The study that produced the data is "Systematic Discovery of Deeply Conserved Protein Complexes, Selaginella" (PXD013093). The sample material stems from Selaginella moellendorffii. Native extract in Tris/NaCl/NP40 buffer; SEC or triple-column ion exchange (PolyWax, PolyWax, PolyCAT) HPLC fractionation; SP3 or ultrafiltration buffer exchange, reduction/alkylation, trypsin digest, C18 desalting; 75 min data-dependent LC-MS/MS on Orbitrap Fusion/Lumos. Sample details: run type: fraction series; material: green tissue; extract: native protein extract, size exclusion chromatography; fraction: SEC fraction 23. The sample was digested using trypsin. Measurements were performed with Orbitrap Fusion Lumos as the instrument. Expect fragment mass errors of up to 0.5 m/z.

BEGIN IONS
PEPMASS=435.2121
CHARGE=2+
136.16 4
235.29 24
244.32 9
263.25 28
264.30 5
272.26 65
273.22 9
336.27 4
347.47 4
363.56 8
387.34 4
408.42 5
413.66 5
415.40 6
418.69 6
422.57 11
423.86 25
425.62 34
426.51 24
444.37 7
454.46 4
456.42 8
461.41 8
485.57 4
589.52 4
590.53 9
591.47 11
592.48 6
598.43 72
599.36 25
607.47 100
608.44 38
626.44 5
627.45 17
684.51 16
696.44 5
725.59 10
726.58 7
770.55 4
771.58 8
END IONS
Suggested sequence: VYYGDPR
Posterior probability: 99%
Precursor error: +2.0 ppm
Share of listed intensity explained: 59%
Backbone bonds with an ion: 5 of 6
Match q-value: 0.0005
Protein match: UspA domain-containing protein (SELMODRAFT_155902, D8RRV6)
Residues the ladder does not order: P6-R7
Ion assignments:
| m/z | ion |
|---|---|
| 136.16 | immonium Y |
| 235.29 | a2 |
| 263.25 | b2 |
| 272.26 | y2 |
| 387.34 | y3 |
| 408.42 | b3-H2O |
| 444.37 | y4 |
| 589.52 | y5-H2O |
| 598.43 | b5 |
| 599.36 | b5 isotope |
| 607.47 | y5 |
| 608.44 | y5 isotope |
| 770.55 | y6 |